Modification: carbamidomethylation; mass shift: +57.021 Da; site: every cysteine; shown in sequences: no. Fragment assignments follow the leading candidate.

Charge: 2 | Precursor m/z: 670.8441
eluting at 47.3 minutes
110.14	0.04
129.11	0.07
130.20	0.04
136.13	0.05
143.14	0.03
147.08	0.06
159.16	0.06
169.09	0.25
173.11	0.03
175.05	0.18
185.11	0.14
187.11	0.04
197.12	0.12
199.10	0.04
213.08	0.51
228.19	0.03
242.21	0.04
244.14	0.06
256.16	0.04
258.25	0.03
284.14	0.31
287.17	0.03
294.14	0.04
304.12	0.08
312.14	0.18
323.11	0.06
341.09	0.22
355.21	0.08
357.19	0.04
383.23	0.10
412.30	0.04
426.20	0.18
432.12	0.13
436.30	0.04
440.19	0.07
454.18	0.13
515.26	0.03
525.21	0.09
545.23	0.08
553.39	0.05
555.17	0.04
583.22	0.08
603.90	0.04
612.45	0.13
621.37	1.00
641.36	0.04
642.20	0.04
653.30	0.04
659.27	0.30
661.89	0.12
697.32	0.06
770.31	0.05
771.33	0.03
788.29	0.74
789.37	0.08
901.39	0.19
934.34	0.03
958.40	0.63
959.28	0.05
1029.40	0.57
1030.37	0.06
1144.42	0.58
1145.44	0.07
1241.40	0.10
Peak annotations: 175.05: y1 +R; 304.12: y2 +E; 432.12: y3 +Q; 545.23: y4 +L; 659.27: y5 +N; 788.29: y6 +E; 901.39: y7 +I; 958.40: y8 +G; 1029.40: y9 +A; 515.26: y9^2; 1144.42: y10 +D; 1241.40: y11 +P; 621.37: y11^2; 197.12: b2 +VP; 312.14: b3 +D; 383.23: b4 +A; 440.19: b5 +G; 641.36: y5-H2O; 642.20: y5-NH3; 770.31: y6-H2O; 612.45: y11-H2O^2; 294.14: b3-H2O; 169.09: a2; 284.14: a3; 355.21: a4; 525.21: a6; 661.89: precursor-H2O^2; 789.37: y6 iso1; 959.28: y8 iso1; 1030.37: y9 iso1; 1145.44: y10 iso1
Candidate sequences:
1. VPDAGIENLQER (0.99)
Modified residues: none
Molecular formula: C56H93N17O21
Mass error: +0.3 ppm
Share of listed intensity explained: 73%
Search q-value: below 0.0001
Order not fixed by the main ion series: none

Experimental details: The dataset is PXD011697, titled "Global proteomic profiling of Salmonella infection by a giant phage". Sample: Salmonella phage SPN3US. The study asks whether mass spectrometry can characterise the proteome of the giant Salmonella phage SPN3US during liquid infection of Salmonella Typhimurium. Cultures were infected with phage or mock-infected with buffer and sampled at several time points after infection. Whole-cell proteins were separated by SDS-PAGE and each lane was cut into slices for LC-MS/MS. Sample details: material: cells; medium: M9CA medium with glucose. Enzyme used for proteolysis: trypsin. MS used: Orbitrap Fusion Lumos. Expect fragment mass errors of up to 0.5 m/z.